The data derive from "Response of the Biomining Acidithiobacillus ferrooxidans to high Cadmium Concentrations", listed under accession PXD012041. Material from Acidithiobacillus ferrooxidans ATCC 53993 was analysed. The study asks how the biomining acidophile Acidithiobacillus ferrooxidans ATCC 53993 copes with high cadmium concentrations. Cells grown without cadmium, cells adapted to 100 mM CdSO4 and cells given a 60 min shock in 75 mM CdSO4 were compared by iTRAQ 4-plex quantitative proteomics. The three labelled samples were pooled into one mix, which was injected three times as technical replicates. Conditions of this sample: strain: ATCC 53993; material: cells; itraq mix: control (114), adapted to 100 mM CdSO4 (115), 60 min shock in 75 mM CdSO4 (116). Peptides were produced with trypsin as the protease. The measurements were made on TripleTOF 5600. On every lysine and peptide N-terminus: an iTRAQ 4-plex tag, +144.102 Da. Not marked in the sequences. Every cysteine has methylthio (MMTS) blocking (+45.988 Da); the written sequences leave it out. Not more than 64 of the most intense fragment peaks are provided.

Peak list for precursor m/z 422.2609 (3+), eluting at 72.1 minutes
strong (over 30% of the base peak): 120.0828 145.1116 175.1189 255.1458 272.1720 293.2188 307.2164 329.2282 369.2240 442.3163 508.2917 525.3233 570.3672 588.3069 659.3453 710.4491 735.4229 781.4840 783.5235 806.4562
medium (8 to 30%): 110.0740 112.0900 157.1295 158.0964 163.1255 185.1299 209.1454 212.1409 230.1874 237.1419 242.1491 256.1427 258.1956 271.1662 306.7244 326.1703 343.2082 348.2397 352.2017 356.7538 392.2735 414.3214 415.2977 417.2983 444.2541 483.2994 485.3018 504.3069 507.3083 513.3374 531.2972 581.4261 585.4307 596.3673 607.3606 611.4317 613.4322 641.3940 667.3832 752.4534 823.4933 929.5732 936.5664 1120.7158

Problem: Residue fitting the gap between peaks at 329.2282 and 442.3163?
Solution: Between the peaks lies a gap of 113.0881, matching leucine or isoleucine (L/I), for which the residue mass is 113.0841.

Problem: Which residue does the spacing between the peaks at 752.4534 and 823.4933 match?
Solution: The difference is 71.0399, which corresponds to alanine (A), residue mass 71.0371.

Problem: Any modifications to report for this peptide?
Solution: No.

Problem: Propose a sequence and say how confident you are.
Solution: LALAGAVPRPR
Match confidence: strong
Could also be: -

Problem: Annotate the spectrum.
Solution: y1 175.1189; internal LAG 242.1491; y2-17 255.1458; b1 258.1956; y2 272.1720; b2 329.2282; a3 414.3214; b3 442.3163; y10^2 504.3069; y4-17 508.2917; y4 525.3233; b5 570.3672; y5-17 607.3606; y7-17 735.4229; y7 752.4534; y8-17 806.4562; y8 823.4933; y9 936.5664